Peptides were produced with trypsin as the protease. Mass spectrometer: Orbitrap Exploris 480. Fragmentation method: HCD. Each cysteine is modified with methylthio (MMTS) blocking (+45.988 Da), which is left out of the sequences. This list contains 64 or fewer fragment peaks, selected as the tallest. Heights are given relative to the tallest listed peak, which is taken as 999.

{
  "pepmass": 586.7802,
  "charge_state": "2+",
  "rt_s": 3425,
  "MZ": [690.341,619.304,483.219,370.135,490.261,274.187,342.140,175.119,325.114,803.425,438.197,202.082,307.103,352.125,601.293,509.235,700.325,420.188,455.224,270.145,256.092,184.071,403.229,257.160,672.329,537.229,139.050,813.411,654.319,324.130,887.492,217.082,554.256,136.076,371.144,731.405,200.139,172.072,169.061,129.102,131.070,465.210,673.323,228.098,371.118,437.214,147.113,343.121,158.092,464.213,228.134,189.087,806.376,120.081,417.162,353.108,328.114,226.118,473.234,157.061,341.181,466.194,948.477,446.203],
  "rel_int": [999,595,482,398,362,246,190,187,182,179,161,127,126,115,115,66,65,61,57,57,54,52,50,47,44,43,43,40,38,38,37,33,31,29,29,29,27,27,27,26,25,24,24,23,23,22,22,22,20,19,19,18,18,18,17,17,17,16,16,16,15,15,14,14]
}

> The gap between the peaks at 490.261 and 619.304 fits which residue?
Spacing 129.043 -> glutamate (E), residue mass 129.043.

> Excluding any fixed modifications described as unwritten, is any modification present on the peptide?
Yes, it has cyclisation to pyroglutamate on the N-terminus.

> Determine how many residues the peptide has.
11 residues in total.

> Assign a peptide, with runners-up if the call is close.
(-17.03)-QGSNLAESEVR [99%]

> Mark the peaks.
y1-NH3 158.09
b2 169.06
y1 175.12
int SN-H2O 184.07
int ES-CO 189.09
int NL-CO 200.14
int SN 202.08
int ES 217.08
a3 228.10
int NL 228.13
b3 256.09
y2-NH3 257.16
y2 274.19
a4 342.14
b4-H2O 352.13
b4-NH3 353.11
b4 370.14
y3 403.23
int AESE 417.16
a5 455.22
b5-H2O 465.21
b5-NH3 466.19
y4-NH3 473.23
b5 483.22
y4 490.26
b6-NH3 537.23
b6 554.26
y5-H2O 601.29
y5 619.30
y6-H2O 672.33
y6 690.34
y7 803.43

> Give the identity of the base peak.
Ion: y6. m/z: 690.341. Corresponds to the last 6 residues (AESEVR), charge 1+.

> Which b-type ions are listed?
b2, b3, b4, b5 and b6.

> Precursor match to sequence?
The expected m/z is 586.7807, making the error -0.9 ppm.

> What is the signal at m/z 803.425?
The peak at m/z 803.425 belongs to y7, i.e. the last 7 residues (LAESEVR), charge 1+.